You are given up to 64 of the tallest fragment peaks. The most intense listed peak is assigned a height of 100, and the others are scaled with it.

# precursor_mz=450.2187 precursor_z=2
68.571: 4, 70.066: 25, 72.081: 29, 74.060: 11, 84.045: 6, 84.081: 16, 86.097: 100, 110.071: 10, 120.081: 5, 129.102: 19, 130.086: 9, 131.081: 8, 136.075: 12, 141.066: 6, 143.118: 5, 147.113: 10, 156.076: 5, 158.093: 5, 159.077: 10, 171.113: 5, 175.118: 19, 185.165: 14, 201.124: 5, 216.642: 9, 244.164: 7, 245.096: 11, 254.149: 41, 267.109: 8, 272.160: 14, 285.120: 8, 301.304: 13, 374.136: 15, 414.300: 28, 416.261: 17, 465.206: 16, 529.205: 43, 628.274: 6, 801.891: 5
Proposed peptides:
  ASLVPM[+15.9949]EH (confidence 0.95)
  ASLVP[+15.9949]MEH (confidence 0.05)
These differ only in where the modification sits.
Monoisotopic mass: 898.4219 Da
Species: Homo sapiens
Precursor neutral mass: 898.423 Da
Residues whose order the peaks leave open: A1-S2, P5-M6
Fragment annotation, taking the likeliest candidate: y1 = 156.08, y2 = 285.12, y4 = 529.21, y5 = 628.27, b2 = 159.08, b3 = 272.16, y2-H2O = 267.11, y4-CH4SO = 465.21, b2-H2O = 141.07, b3-H2O = 254.15, a2 = 131.08, a3 = 244.16, internal-SL = 201.12, internal-PM[+15.9949] = 245.10, internal-PM[+15.9949]E = 374.14, immonium P = 70.07, immonium V = 72.08, immonium E-H2O = 84.05, immonium L/I = 86.10, immonium H = 110.07

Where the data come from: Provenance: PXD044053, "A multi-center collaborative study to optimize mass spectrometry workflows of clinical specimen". The sample under study is from Homo sapiens. Digestion protease: trypsin. Dissociation method: HCD.